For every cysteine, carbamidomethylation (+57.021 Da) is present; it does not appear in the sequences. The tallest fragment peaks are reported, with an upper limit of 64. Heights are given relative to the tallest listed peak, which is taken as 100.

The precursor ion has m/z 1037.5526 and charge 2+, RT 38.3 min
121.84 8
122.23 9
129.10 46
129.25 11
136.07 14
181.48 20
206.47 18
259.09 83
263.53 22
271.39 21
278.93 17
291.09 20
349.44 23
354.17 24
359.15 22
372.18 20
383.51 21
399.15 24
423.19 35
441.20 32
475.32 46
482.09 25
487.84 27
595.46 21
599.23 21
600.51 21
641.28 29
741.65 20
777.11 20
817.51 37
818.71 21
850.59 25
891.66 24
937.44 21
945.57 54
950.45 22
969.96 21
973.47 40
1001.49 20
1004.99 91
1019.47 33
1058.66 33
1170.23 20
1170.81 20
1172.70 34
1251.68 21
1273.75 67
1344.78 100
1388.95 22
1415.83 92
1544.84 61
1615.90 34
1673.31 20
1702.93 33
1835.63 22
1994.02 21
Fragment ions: {"y(4)": 475.32, "y(7) +TQL": 817.51, "y(8) +Q": 945.57, "y(9) +I": 1058.66, "y(10) +N": 1172.70, "y(11) +T": 1273.75, "y(12) +A": 1344.78, "y(13) +A": 1415.83, "y(15) +AE": 1615.90, "y(16) +S": 1702.93, "b(2) +EE": 259.09, "b(3) +L": 372.18, "y(1)-H2O": 129.10, "b(3)-H2O": 354.17, "b(4)-H2O": 441.20, "b(6)-H2O": 641.28, "internal SAEA": 359.15}
Candidate: EELSAEAATNIQTQLSLKK
Posterior probability: 0.99
Mods: none
Molecular formula: C88H152N24O33
Calculated mass: 2073.0954 Da
Mass error: -2.3 ppm
Bond coverage: 11 of 18
Residues whose order the peaks leave open: A5-E6, T13-L15, S16-K19

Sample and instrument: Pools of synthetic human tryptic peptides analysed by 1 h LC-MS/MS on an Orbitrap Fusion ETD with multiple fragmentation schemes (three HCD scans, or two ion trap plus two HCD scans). Sample details: run type: standard. Fragmentation by HCD. No biological sample was used; the peptides were synthesised.